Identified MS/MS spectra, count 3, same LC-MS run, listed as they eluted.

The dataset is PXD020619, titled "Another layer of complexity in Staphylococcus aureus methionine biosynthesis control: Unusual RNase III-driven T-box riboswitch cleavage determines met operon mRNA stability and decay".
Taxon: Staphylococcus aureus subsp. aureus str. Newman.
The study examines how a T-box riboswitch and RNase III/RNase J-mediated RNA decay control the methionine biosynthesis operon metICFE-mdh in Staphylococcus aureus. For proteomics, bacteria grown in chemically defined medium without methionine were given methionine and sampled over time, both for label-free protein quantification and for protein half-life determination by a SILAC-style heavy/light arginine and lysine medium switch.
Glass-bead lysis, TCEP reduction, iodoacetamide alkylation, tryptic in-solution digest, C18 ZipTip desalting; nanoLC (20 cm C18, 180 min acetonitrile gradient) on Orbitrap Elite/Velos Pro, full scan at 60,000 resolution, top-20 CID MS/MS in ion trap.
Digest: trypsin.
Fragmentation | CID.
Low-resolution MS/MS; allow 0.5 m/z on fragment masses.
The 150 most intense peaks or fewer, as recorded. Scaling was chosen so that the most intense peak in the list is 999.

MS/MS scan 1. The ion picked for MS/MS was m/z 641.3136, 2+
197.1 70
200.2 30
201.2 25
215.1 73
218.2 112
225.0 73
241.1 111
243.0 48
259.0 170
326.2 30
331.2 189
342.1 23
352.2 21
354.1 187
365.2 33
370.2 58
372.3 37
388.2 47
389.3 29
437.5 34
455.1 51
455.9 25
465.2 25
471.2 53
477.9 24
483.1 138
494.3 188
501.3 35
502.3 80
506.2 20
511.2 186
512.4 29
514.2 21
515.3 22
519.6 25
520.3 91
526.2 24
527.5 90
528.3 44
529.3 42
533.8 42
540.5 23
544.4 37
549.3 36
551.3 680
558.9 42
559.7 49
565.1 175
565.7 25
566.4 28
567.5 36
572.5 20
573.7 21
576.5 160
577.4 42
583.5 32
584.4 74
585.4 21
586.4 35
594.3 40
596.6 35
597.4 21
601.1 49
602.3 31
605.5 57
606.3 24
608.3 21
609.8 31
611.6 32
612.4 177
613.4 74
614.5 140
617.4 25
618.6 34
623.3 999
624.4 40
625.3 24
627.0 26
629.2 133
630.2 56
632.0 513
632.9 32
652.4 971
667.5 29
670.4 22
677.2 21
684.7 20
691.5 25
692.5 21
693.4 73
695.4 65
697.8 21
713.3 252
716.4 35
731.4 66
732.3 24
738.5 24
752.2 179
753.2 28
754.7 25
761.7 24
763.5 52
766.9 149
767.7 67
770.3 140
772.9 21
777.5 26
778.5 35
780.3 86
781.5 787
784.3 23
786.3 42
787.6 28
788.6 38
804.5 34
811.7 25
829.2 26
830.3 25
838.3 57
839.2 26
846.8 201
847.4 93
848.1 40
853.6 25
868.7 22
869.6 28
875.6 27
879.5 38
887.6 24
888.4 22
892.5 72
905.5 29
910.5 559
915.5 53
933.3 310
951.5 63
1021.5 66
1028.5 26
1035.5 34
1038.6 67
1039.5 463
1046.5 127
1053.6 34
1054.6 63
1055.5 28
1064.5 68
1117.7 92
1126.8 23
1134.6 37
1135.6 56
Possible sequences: {"ELEEETGYIAK": 0.99}
Modified residues: none | Error: -0.8 ppm | Protein match: ADP-ribose pyrophosphatase (NWMN_1407, A0A0H3K893) | Residues: 91-101 | Measured neutral mass: 1280.613 Da
Peak identities: 218.2 [y2]; 331.2 [y3]; 354.1 [b3-H2O]; 372.3 [b3]; 483.1 [b4-H2O]; 494.3 [y4]; 511.2 [y9-H2O++]; 520.3 [y9++]; 551.3 [y5]; 612.4 [b5-H2O]; 613.4 [b5-H2O isotope]; 632.0 [prec-H2O++]; 652.4 [y6]; 713.3 [b6-H2O]; 731.4 [b6]; 732.3 [b6 isotope]; 763.5 [y7-H2O]; 770.3 [b7-H2O]; 781.5 [y7]; 892.5 [y8-H2O]; 910.5 [y8]; 933.3 [b8-H2O]; 951.5 [b8]; 1021.5 [y9-H2O]; 1039.5 [y9]; 1046.5 [b9-H2O]; 1064.5 [b9]; 1134.6 [y10-H2O]

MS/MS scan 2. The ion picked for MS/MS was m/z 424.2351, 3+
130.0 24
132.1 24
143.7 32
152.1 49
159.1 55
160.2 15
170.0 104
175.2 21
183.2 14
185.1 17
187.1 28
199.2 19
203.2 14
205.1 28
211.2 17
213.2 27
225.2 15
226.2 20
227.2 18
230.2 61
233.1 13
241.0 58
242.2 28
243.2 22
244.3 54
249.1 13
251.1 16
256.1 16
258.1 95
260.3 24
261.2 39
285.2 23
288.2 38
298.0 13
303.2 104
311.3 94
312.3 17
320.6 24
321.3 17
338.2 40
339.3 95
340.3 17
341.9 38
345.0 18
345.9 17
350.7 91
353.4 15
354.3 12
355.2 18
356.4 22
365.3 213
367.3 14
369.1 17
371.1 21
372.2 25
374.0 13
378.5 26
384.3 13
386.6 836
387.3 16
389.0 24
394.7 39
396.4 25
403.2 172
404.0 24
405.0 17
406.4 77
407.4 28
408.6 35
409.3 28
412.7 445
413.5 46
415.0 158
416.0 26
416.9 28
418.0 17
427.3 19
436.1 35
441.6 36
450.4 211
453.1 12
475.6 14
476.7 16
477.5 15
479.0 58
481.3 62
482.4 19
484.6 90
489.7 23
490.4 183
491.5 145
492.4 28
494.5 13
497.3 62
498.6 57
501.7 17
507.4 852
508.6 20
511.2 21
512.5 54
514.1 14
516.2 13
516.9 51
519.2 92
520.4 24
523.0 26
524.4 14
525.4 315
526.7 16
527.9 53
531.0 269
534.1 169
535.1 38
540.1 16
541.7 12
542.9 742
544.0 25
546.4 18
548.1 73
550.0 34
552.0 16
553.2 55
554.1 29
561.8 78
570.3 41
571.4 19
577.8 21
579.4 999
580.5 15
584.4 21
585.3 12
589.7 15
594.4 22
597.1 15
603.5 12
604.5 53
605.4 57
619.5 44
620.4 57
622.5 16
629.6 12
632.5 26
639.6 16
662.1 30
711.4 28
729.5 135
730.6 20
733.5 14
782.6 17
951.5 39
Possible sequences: {"WANGLPLTDKR": 0.99}
Modified residues: none | Error: +0.4 ppm | Protein match: Esterase-like protein (NWMN_2251, A0A0H3KA53) | Residues: 215-225 | Measured neutral mass: 1269.683 Da
Peak identities: 175.2 [y1]; 258.1 [b2]; 303.2 [y2]; 311.3 [b6-H2O++]; 365.3 [y6++]; 372.2 [b3]; 450.4 [y8++]; 484.6 [b9++]; 507.4 [y9++]; 519.2 [y4]; 520.4 [y4 isotope]; 534.1 [y10-H2O++ or y10-NH3++]; 542.9 [y10++]; 729.5 [y6]; 730.6 [y6 isotope]

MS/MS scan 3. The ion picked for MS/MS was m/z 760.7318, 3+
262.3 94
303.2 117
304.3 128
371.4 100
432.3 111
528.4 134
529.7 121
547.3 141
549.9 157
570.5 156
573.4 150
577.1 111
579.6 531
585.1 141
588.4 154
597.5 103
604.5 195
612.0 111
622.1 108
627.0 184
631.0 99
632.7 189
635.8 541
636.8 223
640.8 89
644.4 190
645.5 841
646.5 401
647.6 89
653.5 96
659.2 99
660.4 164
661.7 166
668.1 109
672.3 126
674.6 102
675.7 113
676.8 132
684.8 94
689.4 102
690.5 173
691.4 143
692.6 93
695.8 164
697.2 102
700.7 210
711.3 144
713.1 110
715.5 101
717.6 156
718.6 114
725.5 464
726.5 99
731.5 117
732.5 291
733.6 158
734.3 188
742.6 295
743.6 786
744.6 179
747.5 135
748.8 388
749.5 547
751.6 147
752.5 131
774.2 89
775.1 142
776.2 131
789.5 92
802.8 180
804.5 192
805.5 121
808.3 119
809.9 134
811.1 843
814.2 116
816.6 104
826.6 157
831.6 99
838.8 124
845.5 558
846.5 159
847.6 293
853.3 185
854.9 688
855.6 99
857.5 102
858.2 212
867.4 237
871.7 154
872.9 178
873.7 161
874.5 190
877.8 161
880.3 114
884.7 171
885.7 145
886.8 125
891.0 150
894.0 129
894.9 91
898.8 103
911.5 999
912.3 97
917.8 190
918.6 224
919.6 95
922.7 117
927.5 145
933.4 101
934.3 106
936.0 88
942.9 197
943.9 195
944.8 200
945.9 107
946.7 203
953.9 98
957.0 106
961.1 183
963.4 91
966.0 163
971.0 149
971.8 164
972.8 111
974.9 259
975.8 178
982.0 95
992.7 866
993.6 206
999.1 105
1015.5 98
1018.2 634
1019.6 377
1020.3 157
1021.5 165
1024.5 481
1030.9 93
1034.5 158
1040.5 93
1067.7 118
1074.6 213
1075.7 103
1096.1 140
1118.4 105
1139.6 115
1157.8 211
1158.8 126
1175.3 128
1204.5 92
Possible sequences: {"IGTVGSMEVAETIFNALDVVSK": 0.90}
Modified residues: none | Error: +0.7 ppm | Protein match: UPF0340 protein NWMN_2018 (NWMN_2018, A6QIV8) | Residues: 37-58 | Measured neutral mass: 2279.174 Da
Peak identities: 371.4 [b4]; 432.3 [y4]; 547.3 [y5]; 579.6 [b12-H2O++]; 588.4 [b12++]; 660.4 [y6]; 731.5 [y7]; 811.1 [b16++]; 845.5 [y8]; 846.5 [y8 isotope]; 874.5 [b9]; 992.7 [y9]; 993.6 [y9 isotope]; 1074.6 [b11]; 1075.7 [b11 isotope]